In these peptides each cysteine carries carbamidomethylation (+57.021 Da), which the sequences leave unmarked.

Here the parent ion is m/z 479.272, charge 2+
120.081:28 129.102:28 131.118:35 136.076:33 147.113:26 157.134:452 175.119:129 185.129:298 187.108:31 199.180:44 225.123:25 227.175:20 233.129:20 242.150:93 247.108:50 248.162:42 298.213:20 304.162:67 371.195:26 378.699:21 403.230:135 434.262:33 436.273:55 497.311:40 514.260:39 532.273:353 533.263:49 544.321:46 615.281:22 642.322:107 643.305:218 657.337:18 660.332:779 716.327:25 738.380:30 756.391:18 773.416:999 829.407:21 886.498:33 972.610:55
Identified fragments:
175.119 → y1+ +R
304.162 → y2+ +E
403.230 → y3+ +V
532.273 → y4+ +E
660.332 → y5+ +Q
773.416 → y6+ +L
886.498 → y7+ +L
185.129 → b2+ +AL
298.213 → b3+ +L
514.260 → y4-H2O+
642.322 → y5-H2O+
643.305 → y5-NH3+
756.391 → y6-NH3+
378.699 → y6-NH3++
157.134 → a2+
199.180 → internal LL-CO
227.175 → internal LL
242.150 → internal LQ
371.195 → internal LQE
Peptide: ALLQEVER, probability 99%
Chemical formula: C41H72N12O14 | Calculated mass: 956.5291 Da | Matched intensity: 84% | Bonds covered: 7 of 7 | Protein: Telomerase-binding protein EST1A isoform X1 (LOC113506987, A0A7E5WZL5) | Residues: 826-833 | Protein's organism: Trichoplusia ni

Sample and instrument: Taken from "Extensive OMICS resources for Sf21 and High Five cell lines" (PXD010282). Species in the dataset: Spodoptera frugiperda and Trichoplusia ni. Sample details: strain: High Five; material: cells; extract: tryptic peptides, high pH reversed-phase prefractionated; method: MaxQuant Andromeda peak list, HCD FTMS. Cleaved with trypsin. Note that fragments of known charge are reported as if singly charged.